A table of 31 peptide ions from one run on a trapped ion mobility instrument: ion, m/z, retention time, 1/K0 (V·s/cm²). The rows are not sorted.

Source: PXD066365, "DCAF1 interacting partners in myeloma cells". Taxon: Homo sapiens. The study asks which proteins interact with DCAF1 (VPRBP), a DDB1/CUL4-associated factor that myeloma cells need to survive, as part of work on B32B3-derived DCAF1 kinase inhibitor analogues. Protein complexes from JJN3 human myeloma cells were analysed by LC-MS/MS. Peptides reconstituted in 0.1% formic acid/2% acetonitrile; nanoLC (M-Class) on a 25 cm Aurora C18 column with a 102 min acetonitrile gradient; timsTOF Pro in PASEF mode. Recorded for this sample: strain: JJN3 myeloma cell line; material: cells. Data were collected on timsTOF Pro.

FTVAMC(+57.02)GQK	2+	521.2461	80.8	0.815
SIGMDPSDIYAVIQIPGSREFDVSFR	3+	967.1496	110.2	1.027
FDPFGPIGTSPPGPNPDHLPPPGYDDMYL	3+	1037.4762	108.7	1.022
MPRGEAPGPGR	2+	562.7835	37.2	0.874
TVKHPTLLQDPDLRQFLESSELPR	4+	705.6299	92.8	0.953
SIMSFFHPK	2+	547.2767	71.8	0.869
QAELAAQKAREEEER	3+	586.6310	31.7	0.844
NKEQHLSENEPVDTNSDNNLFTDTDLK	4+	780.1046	69.7	0.851
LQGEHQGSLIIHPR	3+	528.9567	40.3	0.822
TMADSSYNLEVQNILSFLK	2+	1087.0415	113.6	1.215
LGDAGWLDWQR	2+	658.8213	90.7	0.915
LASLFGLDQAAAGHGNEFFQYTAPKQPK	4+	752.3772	94.1	1.008
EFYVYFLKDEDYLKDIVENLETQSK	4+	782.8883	114.2	0.956
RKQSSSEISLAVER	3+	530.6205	38.1	0.778
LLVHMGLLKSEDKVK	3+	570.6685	56.4	0.853
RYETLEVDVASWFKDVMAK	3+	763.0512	108.3	0.975
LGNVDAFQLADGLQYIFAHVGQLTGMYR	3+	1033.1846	118.8	1.091
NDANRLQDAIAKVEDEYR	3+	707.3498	86.3	0.945
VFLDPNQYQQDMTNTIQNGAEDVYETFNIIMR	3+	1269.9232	118.9	1.184
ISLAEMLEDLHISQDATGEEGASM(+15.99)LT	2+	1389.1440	112.2	1.394
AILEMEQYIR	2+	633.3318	85.3	0.927
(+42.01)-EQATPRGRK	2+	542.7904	36.3	0.872
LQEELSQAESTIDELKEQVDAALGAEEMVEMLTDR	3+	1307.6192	118.7	1.226
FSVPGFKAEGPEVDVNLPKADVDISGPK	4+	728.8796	93.6	0.975
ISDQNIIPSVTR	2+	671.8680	67.9	0.926
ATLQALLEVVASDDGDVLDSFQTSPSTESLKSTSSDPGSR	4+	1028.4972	114.1	1.130
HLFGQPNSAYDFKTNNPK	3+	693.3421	54.9	0.911
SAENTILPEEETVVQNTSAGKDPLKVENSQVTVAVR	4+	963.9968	89.1	0.946
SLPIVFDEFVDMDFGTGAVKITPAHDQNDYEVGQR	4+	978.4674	108.7	1.085
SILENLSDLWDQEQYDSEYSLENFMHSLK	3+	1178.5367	118.7	1.160
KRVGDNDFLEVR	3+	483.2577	46.5	0.776